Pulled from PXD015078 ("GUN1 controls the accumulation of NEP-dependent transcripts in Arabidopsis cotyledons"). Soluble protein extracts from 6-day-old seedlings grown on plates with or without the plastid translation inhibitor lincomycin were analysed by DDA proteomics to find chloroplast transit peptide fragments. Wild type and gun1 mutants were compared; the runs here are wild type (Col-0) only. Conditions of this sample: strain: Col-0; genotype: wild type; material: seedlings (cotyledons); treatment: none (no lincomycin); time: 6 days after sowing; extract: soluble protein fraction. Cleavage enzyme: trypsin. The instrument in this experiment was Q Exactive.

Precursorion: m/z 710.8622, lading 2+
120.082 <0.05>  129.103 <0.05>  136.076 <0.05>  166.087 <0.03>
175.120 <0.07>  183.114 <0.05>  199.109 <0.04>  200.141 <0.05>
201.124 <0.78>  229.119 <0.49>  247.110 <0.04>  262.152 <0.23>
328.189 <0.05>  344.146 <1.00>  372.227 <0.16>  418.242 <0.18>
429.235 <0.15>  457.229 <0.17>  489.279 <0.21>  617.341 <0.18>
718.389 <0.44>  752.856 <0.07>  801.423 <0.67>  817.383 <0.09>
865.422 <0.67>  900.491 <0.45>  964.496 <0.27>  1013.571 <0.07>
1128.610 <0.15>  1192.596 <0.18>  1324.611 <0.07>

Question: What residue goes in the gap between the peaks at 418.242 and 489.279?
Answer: Observed difference: 71.037. Matching residue: alanine (A). Residue mass: 71.037.

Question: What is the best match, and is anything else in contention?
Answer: DIDLVM[Oxidation]TQAGVSR
P(correct): 0.99

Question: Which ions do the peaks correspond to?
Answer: 175.120: y1; 262.152: y2; 418.242: y4; 489.279: y5; 617.341: y6; 718.389: y7; 865.422: y8; 964.496: y9; 1192.596: y11; 229.119: b2; 344.146: b3; 457.229: b4; 801.423: y8-CH4SO; 900.491: y9-CH4SO; 1013.571: y10-CH4SO; 1128.610: y11-CH4SO; 201.124: a2; 429.235: a4; 247.110: internal VM[Oxidation]; 328.189: internal DLV

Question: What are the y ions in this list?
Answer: y1, y2, y4, y5, y6, y7, y8, y9 and y11.

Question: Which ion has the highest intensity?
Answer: Peak at m/z 344.146, assigned b3: the first 3 residues (DID), charge 1+.